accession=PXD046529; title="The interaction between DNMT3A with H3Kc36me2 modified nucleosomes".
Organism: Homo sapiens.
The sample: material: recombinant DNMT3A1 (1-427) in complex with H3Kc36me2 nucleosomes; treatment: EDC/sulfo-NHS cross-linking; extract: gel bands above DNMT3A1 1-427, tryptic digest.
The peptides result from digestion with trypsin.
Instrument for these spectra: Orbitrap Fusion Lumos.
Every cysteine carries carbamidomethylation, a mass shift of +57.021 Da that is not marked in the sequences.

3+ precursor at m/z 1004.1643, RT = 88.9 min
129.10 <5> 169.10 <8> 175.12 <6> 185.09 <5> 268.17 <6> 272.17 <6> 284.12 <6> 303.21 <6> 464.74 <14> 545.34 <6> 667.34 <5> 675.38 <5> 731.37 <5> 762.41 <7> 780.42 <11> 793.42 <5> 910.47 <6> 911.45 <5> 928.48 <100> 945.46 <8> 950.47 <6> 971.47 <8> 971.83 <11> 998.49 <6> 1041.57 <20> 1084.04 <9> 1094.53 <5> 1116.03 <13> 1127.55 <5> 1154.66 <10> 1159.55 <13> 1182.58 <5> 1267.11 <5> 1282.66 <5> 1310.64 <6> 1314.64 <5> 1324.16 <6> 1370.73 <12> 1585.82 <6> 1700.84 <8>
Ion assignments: {"y1+": 175.12, "y2+": 303.21, "y4+": 545.34, "y8+": 928.48, "y8++": 464.74, "y9+": 1041.57, "y10+": 1154.66, "y12+": 1370.73, "y15+": 1585.82, "y15++": 793.42, "y16+": 1700.84, "y18++": 950.47, "y21++": 1116.03, "y22++": 1159.55, "y25++": 1314.64, "b3+": 284.12, "b8+": 780.42, "b12+": 1182.58, "b13+": 1310.64, "y8-H2O+": 910.47, "y8-NH3+": 911.45, "y21-CH4SO++": 1084.04, "y22-CH4SO++": 1127.55, "y25-CH4SO++": 1282.66, "b7-H2O+": 675.38, "b8-H2O+": 762.41, "b11-NH3+": 1094.53, "a2+": 185.09, "parent-NH3+++": 998.49, "internal PA": 169.10, "internal PAV": 268.17}
Peptide call: DPAVIS[-18.0106]KSPSM[+15.9949]AQDSGASELLPNGDLEKR, more likely than not, 65%; or D[-18.0106]PAVISKSPSM[+15.9949]AQDSGASELLPNGDLEKR, less likely, 10%
Precursor neutral mass: 3009.471 Da